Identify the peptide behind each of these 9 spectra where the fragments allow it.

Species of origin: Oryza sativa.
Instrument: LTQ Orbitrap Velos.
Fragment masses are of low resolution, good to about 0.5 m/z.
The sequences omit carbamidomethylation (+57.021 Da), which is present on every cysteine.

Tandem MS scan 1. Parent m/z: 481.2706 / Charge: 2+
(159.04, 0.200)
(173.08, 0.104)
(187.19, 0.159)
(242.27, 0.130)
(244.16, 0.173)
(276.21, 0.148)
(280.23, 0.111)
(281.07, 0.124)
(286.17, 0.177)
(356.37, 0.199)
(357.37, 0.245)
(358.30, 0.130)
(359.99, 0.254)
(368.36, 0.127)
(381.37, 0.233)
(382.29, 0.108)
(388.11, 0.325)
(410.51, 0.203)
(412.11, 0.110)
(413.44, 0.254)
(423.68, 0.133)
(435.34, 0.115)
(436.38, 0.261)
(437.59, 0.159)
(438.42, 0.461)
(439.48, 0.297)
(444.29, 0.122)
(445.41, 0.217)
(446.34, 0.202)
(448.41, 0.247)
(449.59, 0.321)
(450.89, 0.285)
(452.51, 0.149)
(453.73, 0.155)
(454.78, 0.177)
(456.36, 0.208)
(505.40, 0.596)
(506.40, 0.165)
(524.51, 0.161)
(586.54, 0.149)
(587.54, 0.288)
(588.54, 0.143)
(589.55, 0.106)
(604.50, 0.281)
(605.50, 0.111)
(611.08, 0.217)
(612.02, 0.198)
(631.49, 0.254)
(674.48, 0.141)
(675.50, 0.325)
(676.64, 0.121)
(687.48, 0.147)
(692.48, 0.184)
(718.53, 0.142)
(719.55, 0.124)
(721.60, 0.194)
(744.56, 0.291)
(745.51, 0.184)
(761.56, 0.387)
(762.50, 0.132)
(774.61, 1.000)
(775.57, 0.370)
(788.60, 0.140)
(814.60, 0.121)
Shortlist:
- ADVARK[Acetyl]MK isolated at M+1 (98%)
Peak labels: b2 at 187.19, b3 at 286.17, b4 at 357.37, y6 2+ at 388.11, y7 2+ at 445.41, y3 at 448.41, y4 at 604.50, y4 iso1 at 605.50, y5 at 675.50, y5 iso1 at 676.64, y6 at 774.61, y6 iso1 at 775.57, b7 at 814.60

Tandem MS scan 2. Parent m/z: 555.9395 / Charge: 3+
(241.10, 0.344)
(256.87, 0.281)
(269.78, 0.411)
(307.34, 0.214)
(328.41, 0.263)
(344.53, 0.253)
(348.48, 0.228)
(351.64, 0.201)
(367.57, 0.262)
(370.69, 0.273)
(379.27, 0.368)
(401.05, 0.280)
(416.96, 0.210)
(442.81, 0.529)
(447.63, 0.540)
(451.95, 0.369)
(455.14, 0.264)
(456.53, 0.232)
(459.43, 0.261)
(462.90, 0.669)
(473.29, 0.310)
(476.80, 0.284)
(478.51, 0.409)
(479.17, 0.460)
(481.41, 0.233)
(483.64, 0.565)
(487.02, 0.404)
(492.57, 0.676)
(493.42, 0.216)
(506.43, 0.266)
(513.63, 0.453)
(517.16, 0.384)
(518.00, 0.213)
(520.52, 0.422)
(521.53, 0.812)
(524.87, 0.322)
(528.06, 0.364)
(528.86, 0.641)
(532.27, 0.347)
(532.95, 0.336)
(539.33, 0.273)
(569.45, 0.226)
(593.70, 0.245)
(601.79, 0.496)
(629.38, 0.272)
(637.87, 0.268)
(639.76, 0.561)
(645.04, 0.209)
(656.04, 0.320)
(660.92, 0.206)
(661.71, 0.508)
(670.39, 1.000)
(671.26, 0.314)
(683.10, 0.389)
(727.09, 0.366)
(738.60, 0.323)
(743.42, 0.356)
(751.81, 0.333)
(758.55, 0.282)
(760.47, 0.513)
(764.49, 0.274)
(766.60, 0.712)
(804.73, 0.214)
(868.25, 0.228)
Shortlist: no reliable match

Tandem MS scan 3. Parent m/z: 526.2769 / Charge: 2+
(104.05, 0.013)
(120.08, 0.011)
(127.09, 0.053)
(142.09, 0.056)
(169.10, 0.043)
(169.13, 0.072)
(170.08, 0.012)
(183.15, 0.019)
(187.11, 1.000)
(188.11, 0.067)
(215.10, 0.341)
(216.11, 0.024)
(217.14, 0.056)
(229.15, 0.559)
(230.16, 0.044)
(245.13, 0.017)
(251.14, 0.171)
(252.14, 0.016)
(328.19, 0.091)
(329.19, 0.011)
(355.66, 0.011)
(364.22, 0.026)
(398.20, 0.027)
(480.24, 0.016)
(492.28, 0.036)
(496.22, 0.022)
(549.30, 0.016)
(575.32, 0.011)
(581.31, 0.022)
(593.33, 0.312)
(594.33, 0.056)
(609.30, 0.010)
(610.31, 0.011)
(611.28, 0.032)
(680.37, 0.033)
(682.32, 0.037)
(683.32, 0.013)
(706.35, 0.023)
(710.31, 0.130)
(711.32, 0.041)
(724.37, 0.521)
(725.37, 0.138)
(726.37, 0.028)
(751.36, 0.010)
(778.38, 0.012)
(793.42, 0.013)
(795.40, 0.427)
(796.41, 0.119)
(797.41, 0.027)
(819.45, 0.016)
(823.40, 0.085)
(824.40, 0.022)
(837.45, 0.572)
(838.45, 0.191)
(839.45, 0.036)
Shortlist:
- DVLLK[Acetyl]LT[Phospho]Q (70%)
- [Acetyl]-DVLLKLT[Phospho]Q (25%)
Too few site-determining ions to place the modification firmly.
Peak labels for the first candidate: a2 at 187.11, b2 at 215.10, y2-H3PO4 at 230.16, b3 or y2 at 328.19, b5-H2O at 593.33, y5 at 724.37, y5 iso1 at 725.37, y6 at 837.45

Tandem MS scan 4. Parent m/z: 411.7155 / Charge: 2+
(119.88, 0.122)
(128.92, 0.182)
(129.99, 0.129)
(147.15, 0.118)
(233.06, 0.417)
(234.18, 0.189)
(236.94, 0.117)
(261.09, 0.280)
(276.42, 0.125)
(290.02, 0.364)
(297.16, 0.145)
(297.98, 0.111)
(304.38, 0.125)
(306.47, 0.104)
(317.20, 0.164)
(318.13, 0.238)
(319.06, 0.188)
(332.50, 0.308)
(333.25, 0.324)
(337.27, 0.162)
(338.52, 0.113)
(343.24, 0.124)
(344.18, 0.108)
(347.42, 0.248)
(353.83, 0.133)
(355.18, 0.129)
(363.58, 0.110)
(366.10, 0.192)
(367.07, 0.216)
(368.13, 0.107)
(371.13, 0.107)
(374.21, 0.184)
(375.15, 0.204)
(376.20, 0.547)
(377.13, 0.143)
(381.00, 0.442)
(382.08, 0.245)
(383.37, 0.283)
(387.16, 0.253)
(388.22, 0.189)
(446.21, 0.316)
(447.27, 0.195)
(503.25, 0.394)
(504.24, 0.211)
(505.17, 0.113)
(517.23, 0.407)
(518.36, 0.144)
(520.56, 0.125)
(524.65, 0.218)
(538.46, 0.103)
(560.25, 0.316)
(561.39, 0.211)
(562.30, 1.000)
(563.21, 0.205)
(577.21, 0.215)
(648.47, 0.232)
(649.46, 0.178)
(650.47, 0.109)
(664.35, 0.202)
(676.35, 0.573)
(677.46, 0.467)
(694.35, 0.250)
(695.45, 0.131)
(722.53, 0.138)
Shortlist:
- FIGEGGAK[Acetyl] isolated at M+2 (99%)
Peak labels: a2 at 233.06, b2 at 261.09, a3 at 290.02, y3 at 317.20, b3 at 318.13, y7 2+ at 337.27, y4 at 374.21, y5 at 503.25, y6 at 560.25

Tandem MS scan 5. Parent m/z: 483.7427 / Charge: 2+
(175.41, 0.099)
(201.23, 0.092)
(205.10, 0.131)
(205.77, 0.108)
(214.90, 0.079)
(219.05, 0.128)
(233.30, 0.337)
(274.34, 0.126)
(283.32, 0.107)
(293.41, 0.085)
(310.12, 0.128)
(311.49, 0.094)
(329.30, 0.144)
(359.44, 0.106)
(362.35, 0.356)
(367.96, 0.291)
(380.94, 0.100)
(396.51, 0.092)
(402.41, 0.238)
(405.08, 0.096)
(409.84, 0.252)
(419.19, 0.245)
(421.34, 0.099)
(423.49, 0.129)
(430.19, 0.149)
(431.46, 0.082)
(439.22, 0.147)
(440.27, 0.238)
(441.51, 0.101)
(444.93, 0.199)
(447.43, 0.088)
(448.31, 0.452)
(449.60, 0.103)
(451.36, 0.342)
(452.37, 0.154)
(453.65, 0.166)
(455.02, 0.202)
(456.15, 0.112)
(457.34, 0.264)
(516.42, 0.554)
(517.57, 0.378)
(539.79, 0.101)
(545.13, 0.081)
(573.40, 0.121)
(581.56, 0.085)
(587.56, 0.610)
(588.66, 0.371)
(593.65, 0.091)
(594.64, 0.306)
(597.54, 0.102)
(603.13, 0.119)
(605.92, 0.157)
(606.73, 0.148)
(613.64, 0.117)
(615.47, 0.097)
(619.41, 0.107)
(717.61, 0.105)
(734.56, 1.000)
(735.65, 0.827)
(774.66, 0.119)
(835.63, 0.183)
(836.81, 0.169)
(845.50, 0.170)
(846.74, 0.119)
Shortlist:
- ETM[Oxidation]ALVER isolated at M+2 (95%)
Peak labels: y1 at 175.41, y6 2+ at 367.96, y4 at 516.42, y5 at 587.56, y6 at 734.56, y7 at 835.63

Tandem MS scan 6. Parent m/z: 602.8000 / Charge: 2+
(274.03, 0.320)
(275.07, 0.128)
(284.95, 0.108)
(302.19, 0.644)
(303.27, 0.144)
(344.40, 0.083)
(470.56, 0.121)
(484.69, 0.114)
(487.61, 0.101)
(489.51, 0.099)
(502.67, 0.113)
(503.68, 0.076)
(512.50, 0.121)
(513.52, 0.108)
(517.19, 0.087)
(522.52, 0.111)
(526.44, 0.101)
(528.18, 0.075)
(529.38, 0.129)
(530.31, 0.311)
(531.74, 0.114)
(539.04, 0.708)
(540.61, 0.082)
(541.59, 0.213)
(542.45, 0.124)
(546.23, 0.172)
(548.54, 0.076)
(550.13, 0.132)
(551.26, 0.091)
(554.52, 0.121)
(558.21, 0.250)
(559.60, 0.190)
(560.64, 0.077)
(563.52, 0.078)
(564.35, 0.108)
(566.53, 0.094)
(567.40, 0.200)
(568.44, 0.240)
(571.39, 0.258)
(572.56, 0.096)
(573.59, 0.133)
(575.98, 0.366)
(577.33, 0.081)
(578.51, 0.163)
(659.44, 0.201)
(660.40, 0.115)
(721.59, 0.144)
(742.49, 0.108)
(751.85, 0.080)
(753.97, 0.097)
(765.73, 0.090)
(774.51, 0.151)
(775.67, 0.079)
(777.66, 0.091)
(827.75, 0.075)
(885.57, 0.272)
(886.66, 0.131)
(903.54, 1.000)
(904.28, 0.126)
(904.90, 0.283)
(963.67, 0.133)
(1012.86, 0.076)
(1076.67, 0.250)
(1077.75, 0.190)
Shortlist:
- [Acetyl]-EKETEGK[Acetyl]QK[Acetyl] isolated at M+2 (70%)
- EK[Acetyl]ETEGK[Acetyl]QK[Acetyl] isolated at M+2 (25%)
Too few site-determining ions to place the modification firmly.
Peak labels for the first candidate: b4 at 530.31, b5 at 659.44, b5 iso1 at 660.40, y6 at 774.51, y6 iso1 at 775.67, y7 at 903.54

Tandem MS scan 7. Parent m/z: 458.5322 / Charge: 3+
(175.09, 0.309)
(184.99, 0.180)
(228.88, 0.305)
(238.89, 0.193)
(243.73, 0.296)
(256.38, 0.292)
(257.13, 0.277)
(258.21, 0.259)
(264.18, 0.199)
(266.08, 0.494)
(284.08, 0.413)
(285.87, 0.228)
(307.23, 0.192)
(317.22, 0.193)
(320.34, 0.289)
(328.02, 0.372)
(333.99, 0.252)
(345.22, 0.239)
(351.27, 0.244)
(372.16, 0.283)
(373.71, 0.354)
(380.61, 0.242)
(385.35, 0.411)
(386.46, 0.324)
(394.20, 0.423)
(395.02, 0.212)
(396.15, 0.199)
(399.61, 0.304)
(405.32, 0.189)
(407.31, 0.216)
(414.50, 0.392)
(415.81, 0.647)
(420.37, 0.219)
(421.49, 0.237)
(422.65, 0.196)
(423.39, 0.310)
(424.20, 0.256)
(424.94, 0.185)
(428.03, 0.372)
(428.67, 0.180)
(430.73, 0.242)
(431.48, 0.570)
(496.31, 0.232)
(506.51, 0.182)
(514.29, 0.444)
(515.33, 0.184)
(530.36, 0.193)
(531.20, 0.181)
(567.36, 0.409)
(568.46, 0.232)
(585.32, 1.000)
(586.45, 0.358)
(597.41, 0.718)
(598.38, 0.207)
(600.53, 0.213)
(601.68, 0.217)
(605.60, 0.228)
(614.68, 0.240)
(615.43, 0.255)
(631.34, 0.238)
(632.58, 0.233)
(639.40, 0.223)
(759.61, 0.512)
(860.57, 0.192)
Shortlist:
- K[Acetyl]LDDTSSSSS[Phospho]PK (80%)
- K[Acetyl]LDDTSSSS[Phospho]SPK (10%)
Too few site-determining ions to place the modification firmly.
Peak labels for the first candidate: b2 at 284.08, y8 2+ at 430.73, b4-H2O at 496.31, b4 at 514.29, b4 iso1 at 515.33, y5 at 585.32, y5 iso1 at 586.45, b11 2+ at 614.68, b5 at 615.43, y8 at 860.57

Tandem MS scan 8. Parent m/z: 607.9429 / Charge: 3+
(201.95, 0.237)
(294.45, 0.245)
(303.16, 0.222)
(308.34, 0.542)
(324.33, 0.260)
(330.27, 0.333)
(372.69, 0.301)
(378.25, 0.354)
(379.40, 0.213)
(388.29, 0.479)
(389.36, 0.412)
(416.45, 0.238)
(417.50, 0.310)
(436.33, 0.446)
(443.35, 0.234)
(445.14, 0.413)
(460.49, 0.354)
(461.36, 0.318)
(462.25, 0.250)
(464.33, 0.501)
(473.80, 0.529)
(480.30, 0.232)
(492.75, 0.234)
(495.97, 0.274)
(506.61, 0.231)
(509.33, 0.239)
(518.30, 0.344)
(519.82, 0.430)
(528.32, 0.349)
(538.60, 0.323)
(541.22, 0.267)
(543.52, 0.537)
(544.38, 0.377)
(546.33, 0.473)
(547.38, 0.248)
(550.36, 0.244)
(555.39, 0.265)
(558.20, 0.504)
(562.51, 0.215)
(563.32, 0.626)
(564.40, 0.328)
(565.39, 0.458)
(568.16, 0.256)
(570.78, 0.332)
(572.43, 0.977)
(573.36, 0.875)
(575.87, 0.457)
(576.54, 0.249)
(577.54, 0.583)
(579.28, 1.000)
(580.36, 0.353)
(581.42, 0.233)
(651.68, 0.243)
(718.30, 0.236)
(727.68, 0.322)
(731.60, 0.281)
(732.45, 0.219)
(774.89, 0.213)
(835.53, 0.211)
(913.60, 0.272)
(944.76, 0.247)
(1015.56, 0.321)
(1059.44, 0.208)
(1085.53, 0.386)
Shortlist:
- WT[Phospho]KYAK[Acetyl]SGFY[Phospho]IQK (40%)
- WTKYAK[Acetyl]S[Phospho]GFY[Phospho]IQK (30%)
- [Acetyl]-WT[Phospho]KYAKSGFY[Phospho]IQK (15%)
- WT[Phospho]K[Acetyl]YAKSGFY[Phospho]IQK (10%)
Too few site-determining ions to place the modification firmly.
Peak labels for the first candidate: y3 at 388.29, b7-H3PO4 2+ at 445.14, b8-H3PO4 2+ at 473.80, y11 2+ at 727.68, y6 at 835.53

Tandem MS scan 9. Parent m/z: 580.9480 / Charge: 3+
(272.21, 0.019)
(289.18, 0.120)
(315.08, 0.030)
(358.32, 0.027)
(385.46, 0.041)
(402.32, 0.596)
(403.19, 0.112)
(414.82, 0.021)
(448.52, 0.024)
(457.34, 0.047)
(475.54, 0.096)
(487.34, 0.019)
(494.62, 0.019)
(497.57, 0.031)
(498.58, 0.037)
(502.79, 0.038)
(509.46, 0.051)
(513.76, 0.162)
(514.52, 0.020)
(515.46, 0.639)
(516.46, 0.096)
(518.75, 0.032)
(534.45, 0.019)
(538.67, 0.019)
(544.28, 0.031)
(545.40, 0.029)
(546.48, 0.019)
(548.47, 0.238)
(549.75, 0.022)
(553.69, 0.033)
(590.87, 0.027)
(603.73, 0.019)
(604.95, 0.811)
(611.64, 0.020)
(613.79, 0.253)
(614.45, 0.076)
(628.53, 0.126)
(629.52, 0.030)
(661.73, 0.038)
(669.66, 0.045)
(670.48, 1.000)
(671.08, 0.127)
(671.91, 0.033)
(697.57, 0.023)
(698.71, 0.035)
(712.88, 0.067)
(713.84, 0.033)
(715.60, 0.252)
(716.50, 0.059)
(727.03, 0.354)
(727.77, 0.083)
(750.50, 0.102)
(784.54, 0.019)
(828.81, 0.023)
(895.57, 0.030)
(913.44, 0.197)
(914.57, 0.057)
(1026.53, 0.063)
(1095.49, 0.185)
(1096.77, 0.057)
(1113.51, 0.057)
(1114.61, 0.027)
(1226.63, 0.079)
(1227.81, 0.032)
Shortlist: unknown